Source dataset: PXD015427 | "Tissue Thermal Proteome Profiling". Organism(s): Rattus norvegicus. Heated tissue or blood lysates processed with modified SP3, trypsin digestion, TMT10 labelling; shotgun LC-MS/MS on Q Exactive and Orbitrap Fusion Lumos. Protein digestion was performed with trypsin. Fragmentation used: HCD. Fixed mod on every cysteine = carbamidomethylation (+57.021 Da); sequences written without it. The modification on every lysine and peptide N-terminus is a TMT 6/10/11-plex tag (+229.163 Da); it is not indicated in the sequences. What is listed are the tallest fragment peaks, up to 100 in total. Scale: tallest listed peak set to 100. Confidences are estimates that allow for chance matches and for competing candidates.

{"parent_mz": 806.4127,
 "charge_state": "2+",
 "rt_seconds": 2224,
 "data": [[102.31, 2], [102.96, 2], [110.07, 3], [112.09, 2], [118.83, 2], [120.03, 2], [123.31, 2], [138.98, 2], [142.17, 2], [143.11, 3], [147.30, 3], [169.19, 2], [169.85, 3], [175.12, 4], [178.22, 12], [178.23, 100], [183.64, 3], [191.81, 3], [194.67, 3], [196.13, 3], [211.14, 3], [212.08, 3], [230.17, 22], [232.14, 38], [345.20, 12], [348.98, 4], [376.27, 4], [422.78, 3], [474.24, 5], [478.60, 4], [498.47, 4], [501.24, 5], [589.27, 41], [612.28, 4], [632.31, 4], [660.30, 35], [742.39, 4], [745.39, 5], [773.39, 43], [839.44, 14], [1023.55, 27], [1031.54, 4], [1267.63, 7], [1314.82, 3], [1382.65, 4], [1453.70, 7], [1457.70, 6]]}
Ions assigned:
175.12 → y1+
232.14 → y2+
501.24 → y5+
742.39 → y7+
839.44 → y8+
1023.55 → y10+
1267.63 → y12+
345.20 → b1+
474.24 → b2+
589.27 → b3+
660.30 → b4+
773.39 → b5+
612.28 → y6-NH3+
632.31 → a4+
745.39 → a5+
211.14 → internal LP
112.09 → imm(R-NH3)
230.17 → tag ion
First choice: DEDALPLQGPDGR
Estimated probability: 99%
Alternative assignments: n/a
Mods: only the fixed ones
Calculated mass: 1610.8103 Da
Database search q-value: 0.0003
Measured neutral mass: 1610.811 Da
Order not shown by the fragments: L7-Q8, G9-D11